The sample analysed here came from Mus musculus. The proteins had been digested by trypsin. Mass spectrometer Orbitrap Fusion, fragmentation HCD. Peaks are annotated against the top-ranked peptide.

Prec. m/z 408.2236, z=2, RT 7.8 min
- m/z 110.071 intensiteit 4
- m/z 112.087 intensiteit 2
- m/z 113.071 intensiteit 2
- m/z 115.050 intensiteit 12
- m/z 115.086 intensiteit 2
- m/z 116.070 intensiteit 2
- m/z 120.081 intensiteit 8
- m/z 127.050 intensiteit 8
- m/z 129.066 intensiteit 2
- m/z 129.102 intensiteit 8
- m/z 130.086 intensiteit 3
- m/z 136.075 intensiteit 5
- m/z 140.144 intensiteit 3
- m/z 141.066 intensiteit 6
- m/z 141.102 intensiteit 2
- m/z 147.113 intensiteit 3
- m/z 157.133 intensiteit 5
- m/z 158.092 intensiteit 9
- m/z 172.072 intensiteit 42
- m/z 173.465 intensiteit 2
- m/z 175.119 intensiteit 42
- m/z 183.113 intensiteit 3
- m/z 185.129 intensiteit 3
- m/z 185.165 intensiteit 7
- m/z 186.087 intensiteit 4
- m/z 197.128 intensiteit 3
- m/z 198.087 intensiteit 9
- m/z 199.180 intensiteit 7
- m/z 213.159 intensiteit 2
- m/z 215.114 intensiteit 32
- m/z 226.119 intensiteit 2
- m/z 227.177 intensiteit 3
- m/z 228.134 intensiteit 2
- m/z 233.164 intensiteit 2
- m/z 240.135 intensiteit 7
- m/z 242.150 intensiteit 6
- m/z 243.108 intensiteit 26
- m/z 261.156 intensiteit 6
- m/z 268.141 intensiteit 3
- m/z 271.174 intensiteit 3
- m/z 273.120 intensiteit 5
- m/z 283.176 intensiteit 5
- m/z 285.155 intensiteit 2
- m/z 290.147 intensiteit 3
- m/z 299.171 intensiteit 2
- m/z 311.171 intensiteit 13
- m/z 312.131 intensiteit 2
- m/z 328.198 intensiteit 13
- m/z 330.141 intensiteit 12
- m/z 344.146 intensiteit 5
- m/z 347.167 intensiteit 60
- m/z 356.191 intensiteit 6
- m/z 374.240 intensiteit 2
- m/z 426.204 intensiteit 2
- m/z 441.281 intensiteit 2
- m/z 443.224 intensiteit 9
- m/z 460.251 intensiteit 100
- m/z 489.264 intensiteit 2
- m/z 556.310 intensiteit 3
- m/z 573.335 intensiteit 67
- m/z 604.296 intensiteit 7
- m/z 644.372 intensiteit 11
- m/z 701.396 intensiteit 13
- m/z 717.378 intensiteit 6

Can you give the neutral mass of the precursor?
First m/z − 1.00728, then × 2: 814.433 Da.

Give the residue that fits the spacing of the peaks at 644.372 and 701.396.
A difference of 57.024 is observed; it matches glycine (G), residue mass 57.021.

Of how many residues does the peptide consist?
It has 9 residues.

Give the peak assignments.
mz,ion
175.119,y1 +R
290.147,y2 +D
347.167,y3 +G
460.251,y4 +L
573.335,y5 +L
644.372,y6 +A
701.396,y7 +G
115.050,b2 +GG
172.072,b3 +G
243.108,b4 +A
356.191,b5 +L
158.092,y1-NH3
273.120,y2-NH3
330.141,y3-NH3
443.224,y4-NH3
556.310,y5-NH3
215.114,a4
328.198,a5
129.066,GA internal
157.133,AL-CO internal
185.129,AL internal
186.087,GGA internal
199.180,LL-CO internal
227.177,LL internal
242.150,GAL internal
299.171,GGAL internal
112.087,Imm-R-NH3

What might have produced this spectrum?
GGGALLGDR (0.99)

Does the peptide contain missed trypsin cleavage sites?
Count: 0.

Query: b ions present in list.
b2, b3, b4 and b5.